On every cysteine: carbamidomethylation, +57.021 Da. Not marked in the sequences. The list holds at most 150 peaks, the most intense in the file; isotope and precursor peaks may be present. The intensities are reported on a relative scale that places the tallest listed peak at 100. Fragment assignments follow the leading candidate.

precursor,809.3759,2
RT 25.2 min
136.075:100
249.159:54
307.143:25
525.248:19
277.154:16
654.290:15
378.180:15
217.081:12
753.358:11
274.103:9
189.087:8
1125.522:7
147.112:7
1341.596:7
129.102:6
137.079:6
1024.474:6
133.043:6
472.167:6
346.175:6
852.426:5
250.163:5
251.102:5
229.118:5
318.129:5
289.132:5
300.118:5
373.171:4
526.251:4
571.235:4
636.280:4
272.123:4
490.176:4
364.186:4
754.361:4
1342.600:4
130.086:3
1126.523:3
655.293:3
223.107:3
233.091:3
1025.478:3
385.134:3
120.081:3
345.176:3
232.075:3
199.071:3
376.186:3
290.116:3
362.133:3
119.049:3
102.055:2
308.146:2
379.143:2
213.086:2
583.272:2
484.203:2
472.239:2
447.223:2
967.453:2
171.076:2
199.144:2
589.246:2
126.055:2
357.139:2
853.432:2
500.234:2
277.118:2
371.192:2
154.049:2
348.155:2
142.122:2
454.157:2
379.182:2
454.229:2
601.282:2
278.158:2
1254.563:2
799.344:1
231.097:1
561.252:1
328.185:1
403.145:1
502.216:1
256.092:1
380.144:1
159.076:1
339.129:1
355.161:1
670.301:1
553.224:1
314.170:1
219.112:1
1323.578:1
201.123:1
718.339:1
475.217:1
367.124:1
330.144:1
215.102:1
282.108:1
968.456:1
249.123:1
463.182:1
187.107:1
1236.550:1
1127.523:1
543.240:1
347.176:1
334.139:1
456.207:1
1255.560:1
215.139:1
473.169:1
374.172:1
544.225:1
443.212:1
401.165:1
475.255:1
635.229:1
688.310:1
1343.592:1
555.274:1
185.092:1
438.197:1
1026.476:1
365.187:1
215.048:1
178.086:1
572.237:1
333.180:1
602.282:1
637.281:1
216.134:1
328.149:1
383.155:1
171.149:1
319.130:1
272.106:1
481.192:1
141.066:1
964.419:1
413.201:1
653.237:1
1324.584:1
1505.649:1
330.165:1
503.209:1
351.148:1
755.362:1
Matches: none found

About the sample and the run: Organism of origin: Equus caballus. Sample details: material: synovial fluid; extract: ProteoMiner depleted. The peptides come from proteins digested with trypsin. Run on Q Exactive.